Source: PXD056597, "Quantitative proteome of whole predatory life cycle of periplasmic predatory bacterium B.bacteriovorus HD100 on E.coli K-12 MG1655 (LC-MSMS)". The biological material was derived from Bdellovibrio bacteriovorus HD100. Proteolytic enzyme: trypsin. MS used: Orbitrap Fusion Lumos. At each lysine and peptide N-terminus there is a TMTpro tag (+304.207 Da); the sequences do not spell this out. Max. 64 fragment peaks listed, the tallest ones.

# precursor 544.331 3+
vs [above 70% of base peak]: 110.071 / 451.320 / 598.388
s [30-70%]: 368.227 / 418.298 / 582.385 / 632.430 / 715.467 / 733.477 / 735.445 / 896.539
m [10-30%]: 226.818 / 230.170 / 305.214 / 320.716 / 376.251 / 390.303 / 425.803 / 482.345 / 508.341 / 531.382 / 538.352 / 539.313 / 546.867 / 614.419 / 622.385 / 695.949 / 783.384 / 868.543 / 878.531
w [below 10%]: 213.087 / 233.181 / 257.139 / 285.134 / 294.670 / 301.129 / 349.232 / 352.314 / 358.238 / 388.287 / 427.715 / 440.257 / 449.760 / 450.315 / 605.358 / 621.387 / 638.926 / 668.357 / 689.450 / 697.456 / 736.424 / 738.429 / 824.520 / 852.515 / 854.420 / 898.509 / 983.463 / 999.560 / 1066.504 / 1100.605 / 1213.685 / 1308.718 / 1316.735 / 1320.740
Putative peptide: ILTTYHFK, very high
Modified residues: only the fixed ones; Molecular formula: C66[13C]14H125N13[15N]4O18; Calculated mass: 1629.9740 Da; Share of listed intensity explained: 63%; Cleavages seen: 7 of 7; From protein: Hypothetical abductin-like protein (Bd0834, Q6MPL5)
Peak assignments:
mz,ion
598.388,y2
451.320,y1
110.071,imm. H
733.477,b4
418.298,b1
368.227,y3(2+)
715.467,b4-H2O
896.539,b5
735.445,y3
632.430,b3
531.382,b2
305.214,intact tag
614.419,b3-H2O
878.531,b5-H2O
868.543,a5
390.303,a1
285.134,internal-HF
257.139,internal-HF-CO
301.129,internal-YH
898.509,y4
999.560,y5
1100.605,y6
449.760,y4(2+)
1213.685,y7